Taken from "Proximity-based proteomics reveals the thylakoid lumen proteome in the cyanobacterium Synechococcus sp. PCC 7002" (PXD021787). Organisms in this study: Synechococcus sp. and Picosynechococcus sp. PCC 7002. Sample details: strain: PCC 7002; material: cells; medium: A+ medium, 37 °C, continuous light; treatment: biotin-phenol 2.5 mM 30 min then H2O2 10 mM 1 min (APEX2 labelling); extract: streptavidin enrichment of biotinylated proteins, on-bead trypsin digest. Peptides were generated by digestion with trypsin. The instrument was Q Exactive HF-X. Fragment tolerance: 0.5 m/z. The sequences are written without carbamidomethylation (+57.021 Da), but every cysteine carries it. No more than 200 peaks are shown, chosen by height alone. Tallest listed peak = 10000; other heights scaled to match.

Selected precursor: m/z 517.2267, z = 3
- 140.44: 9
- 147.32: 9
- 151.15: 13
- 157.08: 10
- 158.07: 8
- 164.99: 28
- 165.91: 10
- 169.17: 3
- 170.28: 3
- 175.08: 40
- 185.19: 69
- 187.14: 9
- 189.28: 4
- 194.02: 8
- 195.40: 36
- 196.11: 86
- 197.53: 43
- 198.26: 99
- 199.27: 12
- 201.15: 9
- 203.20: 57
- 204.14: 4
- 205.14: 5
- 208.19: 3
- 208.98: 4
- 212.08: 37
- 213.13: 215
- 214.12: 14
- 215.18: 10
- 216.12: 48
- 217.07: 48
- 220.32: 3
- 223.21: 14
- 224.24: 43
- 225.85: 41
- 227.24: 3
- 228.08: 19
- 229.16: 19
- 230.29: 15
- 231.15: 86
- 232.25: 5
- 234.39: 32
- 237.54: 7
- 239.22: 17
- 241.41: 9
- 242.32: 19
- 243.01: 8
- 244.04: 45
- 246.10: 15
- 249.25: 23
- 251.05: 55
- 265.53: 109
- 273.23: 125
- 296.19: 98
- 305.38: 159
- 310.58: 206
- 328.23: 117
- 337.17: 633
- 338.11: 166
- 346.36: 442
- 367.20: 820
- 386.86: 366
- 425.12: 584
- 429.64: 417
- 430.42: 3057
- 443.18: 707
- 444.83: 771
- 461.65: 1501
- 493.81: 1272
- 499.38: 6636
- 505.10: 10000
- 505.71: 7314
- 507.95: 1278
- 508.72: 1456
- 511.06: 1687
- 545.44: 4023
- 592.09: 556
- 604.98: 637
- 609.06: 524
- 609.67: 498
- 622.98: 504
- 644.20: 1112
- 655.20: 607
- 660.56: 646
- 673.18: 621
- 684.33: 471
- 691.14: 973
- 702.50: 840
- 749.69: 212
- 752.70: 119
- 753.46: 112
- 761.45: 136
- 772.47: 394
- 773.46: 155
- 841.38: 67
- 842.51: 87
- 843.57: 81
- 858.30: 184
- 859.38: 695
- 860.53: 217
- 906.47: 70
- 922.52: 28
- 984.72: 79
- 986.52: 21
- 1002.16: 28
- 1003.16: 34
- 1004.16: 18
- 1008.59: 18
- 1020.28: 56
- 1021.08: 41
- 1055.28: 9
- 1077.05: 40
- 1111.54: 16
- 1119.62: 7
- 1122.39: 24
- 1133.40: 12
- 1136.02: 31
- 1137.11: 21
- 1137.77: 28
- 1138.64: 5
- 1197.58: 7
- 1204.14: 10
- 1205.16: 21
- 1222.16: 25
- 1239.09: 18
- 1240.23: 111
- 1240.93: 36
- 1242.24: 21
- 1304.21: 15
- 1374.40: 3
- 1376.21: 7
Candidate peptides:
  ETTETESQNYGYK	firm
Modifications: none
Formula: C65H96N16O28
Share of listed intensity explained: 34%
Backbone bonds with an ion: 9 of 12
Observed mass: 1548.658 Da
Marked peaks: 545.44 [y9(2+)], 430.42 [y7(2+)], 511.06 [b9(2+)], 644.20 [y5], 691.14 [b6], 702.50 [b12(2+)], 367.20 [y3], 444.83 [b8-H2O(2+)], 443.18 [b4-H2O], 859.38 [y7], 660.56 [y11(2+)], 337.17 [b6-H2O(2+)], 673.18 [b6-H2O], 592.09 [b10(2+)], 609.67 [y10(2+)], 346.36 [b6(2+)], 772.47 [y6], 386.86 [y6(2+)], 860.53 [y7+i], 213.13 [b2-H2O], 773.46 [y6+i]